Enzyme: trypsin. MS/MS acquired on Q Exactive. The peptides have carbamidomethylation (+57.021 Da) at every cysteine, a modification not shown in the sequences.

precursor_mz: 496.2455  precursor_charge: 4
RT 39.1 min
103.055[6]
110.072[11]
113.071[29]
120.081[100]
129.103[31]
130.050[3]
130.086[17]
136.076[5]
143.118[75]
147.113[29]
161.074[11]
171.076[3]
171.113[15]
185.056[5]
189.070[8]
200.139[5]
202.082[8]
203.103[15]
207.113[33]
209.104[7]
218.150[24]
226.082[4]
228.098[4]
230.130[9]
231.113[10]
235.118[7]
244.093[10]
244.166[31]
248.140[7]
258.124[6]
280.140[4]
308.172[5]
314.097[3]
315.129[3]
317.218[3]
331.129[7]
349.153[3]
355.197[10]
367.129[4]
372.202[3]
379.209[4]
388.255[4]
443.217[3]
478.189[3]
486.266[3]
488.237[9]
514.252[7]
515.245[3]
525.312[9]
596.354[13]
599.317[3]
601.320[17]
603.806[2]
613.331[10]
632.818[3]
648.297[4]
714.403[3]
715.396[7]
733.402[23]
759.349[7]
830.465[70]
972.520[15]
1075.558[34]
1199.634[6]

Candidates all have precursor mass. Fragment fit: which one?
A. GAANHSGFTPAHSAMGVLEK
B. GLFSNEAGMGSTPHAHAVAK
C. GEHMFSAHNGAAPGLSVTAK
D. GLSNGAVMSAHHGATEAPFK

Answer: B, GLFSNEAGMGSTPHAHAVAK.

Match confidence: 99%
Fragment annotation: 110.072 = imm H; 120.081 = imm F; 129.103 = y1-H2O; 130.086 = y1-NH3; 143.118 = a2; 147.113 = y1; 161.074 = GM-CO internal; 171.113 = b2; 189.070 = GM internal; 200.139 = y2-H2O; 202.082 = SN internal; 209.104 = HA internal; 218.150 = y2; 226.082 = NE-H2O internal; 235.118 = PH internal; 244.093 = NE internal; 280.140 = AHA internal; 308.172 = HAV internal; 315.129 = NEA internal; 317.218 = y3; 349.153 = FSN internal; 379.209 = AHAV internal; 388.255 = y4; 443.217 = PHAH internal; 478.189 = FSNE internal; 514.252 = PHAHA internal; 525.312 = y5; 596.354 = y6; 603.806 = y12++; 648.297 = b6; 733.402 = y7; 830.465 = y8; 1075.558 = y11